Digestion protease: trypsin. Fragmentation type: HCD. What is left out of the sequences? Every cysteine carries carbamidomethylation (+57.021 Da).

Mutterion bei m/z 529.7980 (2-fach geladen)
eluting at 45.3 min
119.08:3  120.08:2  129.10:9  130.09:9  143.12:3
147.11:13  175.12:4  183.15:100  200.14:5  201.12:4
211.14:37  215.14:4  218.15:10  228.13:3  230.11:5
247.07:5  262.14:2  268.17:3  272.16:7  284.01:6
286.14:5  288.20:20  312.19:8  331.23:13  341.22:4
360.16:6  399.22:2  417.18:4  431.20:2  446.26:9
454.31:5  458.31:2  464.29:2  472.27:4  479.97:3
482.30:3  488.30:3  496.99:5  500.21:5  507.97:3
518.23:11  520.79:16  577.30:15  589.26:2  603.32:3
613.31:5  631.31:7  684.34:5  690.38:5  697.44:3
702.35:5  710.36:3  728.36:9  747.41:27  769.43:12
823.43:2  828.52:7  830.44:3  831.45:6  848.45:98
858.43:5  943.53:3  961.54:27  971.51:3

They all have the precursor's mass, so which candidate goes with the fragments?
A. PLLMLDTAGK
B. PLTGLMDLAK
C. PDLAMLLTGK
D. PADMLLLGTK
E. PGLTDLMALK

Candidate B: PLTGLMDLAK. How many b and y ions match? 4 for A, 13 for B, 2 for C, 2 for D and 6 for E.

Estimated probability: 0.99
Peak assignments: y1-H2O = 129.10; y1-NH3 = 130.09; y1 = 147.11; a2 = 183.15; y2-H2O = 200.14; y2-NH3 = 201.12; b2 = 211.14; internal LT = 215.14; y2 = 218.15; internal MD = 247.07; internal LTG = 272.16; b3 = 312.19; y3 = 331.23; internal LMD = 360.16; internal GLMD = 417.18; y4 = 446.26; b5-H2O = 464.29; y9-H2O^2 = 472.27; b5 = 482.30; p-H2O^2 = 520.79; y5 = 577.30; y6 = 690.38; b7 = 728.36; y7 = 747.41; b8-H2O = 823.43; y8-H2O = 830.44; y8 = 848.45; y9-H2O = 943.53; y9 = 961.54